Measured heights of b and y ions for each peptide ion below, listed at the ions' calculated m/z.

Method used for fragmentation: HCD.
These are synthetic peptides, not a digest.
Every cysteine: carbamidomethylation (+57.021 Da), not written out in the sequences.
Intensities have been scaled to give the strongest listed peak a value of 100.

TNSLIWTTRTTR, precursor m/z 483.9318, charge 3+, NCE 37
175.12;27 y1+
216.10;29 b2+
267.16;1 y4++
276.17;3 y2+
303.13;8 b3+
317.69;4 y5++
368.21;12 y6++
377.21;7 y3+
461.25;76 y7++
517.79;100 y8++
574.33;36 y9++
617.85;80 y10++
634.36;2 y5+
674.87;19 y11++
735.41;6 y6+
816.43;2 b7+
921.49;7 y7+
1034.57;2 y8+

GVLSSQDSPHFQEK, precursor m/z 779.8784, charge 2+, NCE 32
147.11;15 y1+
157.10;51 b2+
270.18;47 b3+
276.16;16 y2+
357.21;19 b4+
404.21;20 y3+
436.72;2 y7++
444.25;4 b5+
494.23;3 y8++
551.28;49 y4+
558.26;9 y9++
572.30;1 b6+
601.78;31 y10++
645.29;41 y11++
687.33;4 b7+
688.34;30 y5+
701.83;30 y12++
751.37;2 y13++
774.36;3 b8+
785.39;100 y6+
872.43;66 y7+
987.45;63 y8+
1008.47;12 b10+
1115.51;23 y9+
1155.54;6 b11+
1202.54;63 y10+
1283.60;4 b12+
1289.58;88 y11+
1402.66;18 y12+
1412.64;5 b13+

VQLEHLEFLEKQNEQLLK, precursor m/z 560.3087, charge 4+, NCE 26
147.11;7 y1+
228.13;22 b2+
260.20;4 y2+
304.16;2 b5++
341.22;2 b3+
373.28;2 y3+
425.23;2 b7++
500.79;3 y8++
565.31;3 y9++
590.32;16 y14+++
607.32;4 b5+
621.86;4 y10++
622.65;2 b15+++
630.38;2 y5+
633.34;7 y15+++
671.03;100 y16+++
695.39;12 y11++
713.72;30 y17+++
744.43;4 y6+
747.90;1 b12++
759.91;9 y12++
816.45;6 y13++
872.48;3 y7+
884.98;7 y14++
933.47;3 b15++
949.50;3 y15++

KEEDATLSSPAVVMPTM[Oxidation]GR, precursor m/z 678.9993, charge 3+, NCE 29
175.12;28 y1+
289.14;17 y5++
354.66;13 y6++
480.22;4 y4+
502.21;4 b4+
529.75;7 b10++
537.78;7 y10++
565.27;15 b11++
573.25;4 b5+
577.28;100 y5+
614.81;13 b12++
664.34;7 b13++
674.30;9 b6+
708.32;48 y6+
787.38;11 b7+
807.39;39 y7+
874.42;9 b8+
906.45;11 y8+
961.45;20 b9+
977.49;4 y9+
1074.54;4 y10+
1129.54;30 b11+
1228.61;15 b12+
1327.67;4 b13+

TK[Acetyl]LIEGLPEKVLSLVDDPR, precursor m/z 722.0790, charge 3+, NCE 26
272.17;54 y2+
385.24;30 b3+
387.20;5 y3+
498.33;8 b4+
502.23;6 y4+
601.29;12 y5+
625.87;16 b11++
627.37;3 b5+
682.41;5 b12++
684.39;25 b6+
714.38;8 y6+
725.93;2 b13++
740.92;5 y13++
769.43;21 y14++
797.48;11 b7+
801.41;26 y7+
833.95;36 y15++
890.50;48 y16++
914.49;15 y8+
947.04;100 y17++
1013.56;6 y9+
1023.57;2 b9+
1032.09;2 y18++
1367.75;7 y12+